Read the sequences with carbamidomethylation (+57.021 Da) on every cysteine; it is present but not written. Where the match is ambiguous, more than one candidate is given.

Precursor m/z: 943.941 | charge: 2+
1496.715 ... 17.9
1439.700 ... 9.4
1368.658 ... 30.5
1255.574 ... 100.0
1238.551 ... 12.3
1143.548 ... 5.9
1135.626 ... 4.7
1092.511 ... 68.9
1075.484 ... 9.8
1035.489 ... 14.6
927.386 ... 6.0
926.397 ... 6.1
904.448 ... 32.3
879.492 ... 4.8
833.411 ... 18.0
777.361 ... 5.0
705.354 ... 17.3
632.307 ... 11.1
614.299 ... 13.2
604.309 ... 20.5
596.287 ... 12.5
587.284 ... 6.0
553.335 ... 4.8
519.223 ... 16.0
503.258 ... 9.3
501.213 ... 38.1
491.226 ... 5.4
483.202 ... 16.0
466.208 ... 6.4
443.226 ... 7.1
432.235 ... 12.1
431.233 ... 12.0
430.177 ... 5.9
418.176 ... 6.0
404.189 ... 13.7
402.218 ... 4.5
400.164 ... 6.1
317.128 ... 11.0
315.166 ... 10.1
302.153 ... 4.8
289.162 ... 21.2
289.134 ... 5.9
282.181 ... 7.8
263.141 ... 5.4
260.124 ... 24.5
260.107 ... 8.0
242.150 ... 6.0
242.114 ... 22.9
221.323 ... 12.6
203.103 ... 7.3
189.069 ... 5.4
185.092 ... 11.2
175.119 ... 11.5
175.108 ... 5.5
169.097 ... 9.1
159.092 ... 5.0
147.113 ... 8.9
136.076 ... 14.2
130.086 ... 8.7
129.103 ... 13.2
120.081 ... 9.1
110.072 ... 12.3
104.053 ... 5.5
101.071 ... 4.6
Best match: TTGMGAIYGMAQTTVDRN
Posterior probability: 99%
Other possibilities: none
Formula: C77H127N23O28S2; Organism: Homo sapiens; Observed mass: 1885.867 Da
Peak labels: y_11 = 1255.574, y_10 = 1092.511, b_6-H2O = 501.213, y_8 = 904.448, y_12 = 1368.658, b_3 = 260.124, b_3-H2O = 242.114, y_2 = 289.162, y_5 = 604.309, y_7 = 833.411, y_14 = 1496.715, y_6 = 705.354, b_6 = 519.223, y_9 = 1035.489, imm. Y = 136.076, y_3 = 404.189, b_7-H2O = 614.299, y_11-NH3 = 1238.551, b_2-H2O = 185.092, b_7 = 632.307, int GMGA = 317.128, y_10-NH3 = 1075.484, y_13 = 1439.700, y_4 = 503.258, int MGA = 260.107, b_2 = 203.103, int GAI = 242.150, y_5-NH3 = 587.284, b_5-H2O = 430.177, a_2 = 175.108, imm. M = 104.053, int GM = 189.069, a_6 = 491.226, b_8-H2O = 777.361, imm. Q = 101.071

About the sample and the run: The sample material stems from Homo sapiens. Conditions of this sample: material: bladder tissue; method: LC-MS/MS, Q Exactive HF. MS2 fragmentation method: HCD.